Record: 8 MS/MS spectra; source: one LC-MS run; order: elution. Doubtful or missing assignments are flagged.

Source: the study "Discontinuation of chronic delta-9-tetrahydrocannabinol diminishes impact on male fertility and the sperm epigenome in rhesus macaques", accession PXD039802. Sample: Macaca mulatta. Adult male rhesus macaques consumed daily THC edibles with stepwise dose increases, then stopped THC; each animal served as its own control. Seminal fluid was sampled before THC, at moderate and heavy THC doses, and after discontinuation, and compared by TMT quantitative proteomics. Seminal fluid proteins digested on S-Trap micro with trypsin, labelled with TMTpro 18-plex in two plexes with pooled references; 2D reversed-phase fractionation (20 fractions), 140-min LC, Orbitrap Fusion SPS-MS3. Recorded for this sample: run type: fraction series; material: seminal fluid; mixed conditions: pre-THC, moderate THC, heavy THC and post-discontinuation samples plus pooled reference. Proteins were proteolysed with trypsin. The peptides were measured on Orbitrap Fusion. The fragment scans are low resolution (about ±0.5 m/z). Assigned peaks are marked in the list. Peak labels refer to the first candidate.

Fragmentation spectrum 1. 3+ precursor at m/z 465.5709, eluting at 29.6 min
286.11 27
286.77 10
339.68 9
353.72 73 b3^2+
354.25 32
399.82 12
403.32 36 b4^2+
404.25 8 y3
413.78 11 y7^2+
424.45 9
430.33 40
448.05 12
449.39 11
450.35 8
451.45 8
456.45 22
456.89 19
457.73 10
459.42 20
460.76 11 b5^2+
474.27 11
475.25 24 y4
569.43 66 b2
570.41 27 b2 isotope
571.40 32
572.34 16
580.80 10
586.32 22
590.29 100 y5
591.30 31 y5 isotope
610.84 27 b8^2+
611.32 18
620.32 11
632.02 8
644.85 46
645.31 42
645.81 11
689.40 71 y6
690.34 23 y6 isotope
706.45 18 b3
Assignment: (tmtpro)-TYHVDANDR, probability 0.99

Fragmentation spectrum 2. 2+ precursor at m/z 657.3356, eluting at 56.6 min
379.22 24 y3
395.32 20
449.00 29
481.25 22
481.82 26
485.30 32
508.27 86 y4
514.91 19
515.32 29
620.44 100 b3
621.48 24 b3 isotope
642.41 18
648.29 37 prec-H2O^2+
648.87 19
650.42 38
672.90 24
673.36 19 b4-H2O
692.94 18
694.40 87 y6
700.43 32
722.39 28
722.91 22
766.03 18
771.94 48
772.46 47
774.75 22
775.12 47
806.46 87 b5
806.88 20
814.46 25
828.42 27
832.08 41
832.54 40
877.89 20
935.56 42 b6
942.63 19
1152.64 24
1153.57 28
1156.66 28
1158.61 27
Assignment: (tmtpro)-SLDADEFGR, probability 0.90

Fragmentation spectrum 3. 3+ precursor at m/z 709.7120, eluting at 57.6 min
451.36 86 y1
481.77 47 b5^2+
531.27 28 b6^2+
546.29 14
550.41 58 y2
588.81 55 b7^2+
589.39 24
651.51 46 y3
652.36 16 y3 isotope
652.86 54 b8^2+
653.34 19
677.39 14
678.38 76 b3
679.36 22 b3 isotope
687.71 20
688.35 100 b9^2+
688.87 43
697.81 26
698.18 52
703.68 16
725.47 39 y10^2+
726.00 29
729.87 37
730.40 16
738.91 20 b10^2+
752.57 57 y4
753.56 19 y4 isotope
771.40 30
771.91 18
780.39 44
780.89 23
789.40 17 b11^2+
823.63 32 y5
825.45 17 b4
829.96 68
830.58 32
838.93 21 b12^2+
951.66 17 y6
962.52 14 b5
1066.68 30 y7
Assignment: (tmtpro)-EEDFHVDQATTVK(tmtpro), probability 0.99

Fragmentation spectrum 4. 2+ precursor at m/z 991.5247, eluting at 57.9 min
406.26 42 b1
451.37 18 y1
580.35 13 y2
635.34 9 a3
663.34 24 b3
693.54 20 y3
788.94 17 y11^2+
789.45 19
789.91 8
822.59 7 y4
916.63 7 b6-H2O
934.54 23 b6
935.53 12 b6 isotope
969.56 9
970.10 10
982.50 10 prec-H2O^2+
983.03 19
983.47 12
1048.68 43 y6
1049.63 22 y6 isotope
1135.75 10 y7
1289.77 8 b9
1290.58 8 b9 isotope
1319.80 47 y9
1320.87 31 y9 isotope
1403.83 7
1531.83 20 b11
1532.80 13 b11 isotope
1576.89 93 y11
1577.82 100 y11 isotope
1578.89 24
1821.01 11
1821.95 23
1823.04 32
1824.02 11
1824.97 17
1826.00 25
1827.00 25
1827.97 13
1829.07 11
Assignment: (tmtpro)-TPC(cam)PSSPEELEK(tmtpro), probability 0.99

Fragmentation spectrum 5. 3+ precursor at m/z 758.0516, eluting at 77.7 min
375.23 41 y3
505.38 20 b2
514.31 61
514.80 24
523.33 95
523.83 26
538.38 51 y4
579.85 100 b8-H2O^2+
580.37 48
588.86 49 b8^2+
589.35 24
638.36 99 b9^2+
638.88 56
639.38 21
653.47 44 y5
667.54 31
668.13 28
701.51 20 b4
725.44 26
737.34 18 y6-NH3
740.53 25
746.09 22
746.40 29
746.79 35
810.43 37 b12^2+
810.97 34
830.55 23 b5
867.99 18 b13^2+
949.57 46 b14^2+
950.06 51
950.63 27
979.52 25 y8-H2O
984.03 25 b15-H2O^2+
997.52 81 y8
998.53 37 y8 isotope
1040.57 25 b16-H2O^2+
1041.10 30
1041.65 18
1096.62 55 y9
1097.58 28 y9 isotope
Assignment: (tmtpro)-VTPVENTMVDQTDYSIR, probability 0.99

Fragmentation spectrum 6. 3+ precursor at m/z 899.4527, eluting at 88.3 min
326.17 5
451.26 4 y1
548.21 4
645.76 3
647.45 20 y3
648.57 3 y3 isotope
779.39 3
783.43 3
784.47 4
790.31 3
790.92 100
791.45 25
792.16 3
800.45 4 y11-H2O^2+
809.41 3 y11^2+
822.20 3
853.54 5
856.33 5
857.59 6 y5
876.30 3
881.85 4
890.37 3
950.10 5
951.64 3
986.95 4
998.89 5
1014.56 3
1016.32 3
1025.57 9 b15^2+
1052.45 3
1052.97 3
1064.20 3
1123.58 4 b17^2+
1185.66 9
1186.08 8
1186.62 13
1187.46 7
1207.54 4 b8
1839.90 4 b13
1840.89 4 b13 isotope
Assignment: (tmtpro)-AADC(cam)EVEQWDSDEPIPVK(tmtpro), probability 0.90

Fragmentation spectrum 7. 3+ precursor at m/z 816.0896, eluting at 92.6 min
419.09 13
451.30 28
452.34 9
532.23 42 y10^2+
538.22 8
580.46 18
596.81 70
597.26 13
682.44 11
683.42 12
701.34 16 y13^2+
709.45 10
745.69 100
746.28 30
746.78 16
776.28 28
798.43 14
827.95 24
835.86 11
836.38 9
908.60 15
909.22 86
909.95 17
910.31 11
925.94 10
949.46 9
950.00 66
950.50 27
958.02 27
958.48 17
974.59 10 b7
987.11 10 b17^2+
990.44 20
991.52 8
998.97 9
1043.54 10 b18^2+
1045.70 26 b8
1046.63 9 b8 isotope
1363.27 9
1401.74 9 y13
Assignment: (tmtpro)-DAQNVAAAPELAM(ox)GALELEGR, probability 0.60

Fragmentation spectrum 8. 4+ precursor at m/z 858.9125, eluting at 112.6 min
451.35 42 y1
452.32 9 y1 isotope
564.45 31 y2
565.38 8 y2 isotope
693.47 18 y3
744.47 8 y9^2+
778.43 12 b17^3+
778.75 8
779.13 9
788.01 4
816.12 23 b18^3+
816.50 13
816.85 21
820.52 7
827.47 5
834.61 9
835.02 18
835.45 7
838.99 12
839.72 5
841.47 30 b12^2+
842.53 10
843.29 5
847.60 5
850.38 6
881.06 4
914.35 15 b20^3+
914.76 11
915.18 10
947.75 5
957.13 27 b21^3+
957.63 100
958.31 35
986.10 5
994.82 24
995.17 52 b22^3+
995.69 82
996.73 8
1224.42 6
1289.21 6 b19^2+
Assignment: (tmtpro)-DIGHTHDDDIEETYEEELMYEIK(tmtpro), probability 0.90